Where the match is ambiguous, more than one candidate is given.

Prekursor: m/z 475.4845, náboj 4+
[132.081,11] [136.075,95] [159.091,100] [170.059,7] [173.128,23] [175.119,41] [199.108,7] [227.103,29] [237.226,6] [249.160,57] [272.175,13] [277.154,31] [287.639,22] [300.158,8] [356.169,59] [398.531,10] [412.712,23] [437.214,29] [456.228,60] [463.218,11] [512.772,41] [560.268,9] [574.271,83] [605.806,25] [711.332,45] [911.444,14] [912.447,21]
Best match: YLADPEWLSIHHFDR
Match confidence: 99%
Theoretical neutral mass: 1897.9111 Da | Bonds covered: 11 of 14 | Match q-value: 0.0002
Labelled peaks: 136.075: Imm-Y, 159.091: Imm-W, 175.119: y1, 199.108: PE-CO internal, 227.103: PE internal, 249.160: a2, 277.154: b2, 287.639: y4++, 356.169: y5++, 412.712: y6++, 437.214: y3, 456.228: y7++, 463.218: b4, 512.772: y8++, 560.268: b5, 574.271: y4, 605.806: y9++, 711.332: y5, 911.444: y7

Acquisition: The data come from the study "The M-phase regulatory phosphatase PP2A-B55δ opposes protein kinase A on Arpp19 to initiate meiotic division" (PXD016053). Sample: Xenopus laevis. The enzyme used for digestion was trypsin. Instrument | Q Exactive Plus.